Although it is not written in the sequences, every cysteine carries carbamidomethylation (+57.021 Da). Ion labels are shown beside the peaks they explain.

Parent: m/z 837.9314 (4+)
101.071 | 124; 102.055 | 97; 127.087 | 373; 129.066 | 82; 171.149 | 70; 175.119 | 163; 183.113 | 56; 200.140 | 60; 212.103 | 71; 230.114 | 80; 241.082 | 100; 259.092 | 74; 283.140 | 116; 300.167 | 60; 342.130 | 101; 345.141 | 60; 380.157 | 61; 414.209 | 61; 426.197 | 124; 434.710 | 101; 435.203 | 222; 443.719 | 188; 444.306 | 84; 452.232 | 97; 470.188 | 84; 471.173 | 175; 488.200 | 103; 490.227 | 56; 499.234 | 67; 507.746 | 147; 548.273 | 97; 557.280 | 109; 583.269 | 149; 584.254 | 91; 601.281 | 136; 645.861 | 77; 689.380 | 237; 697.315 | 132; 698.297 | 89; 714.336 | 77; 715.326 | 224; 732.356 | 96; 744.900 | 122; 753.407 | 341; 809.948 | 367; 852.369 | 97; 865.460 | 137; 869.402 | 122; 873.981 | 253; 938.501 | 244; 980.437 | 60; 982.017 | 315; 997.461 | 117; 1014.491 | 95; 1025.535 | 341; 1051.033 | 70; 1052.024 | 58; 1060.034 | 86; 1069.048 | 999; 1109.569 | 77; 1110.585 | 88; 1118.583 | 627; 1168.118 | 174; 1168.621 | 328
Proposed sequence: none found
Precursor neutral mass: 3347.696 Da

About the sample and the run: The sample was taken from Bos taurus. Peptides were produced with trypsin as the protease. Spectra from maXis.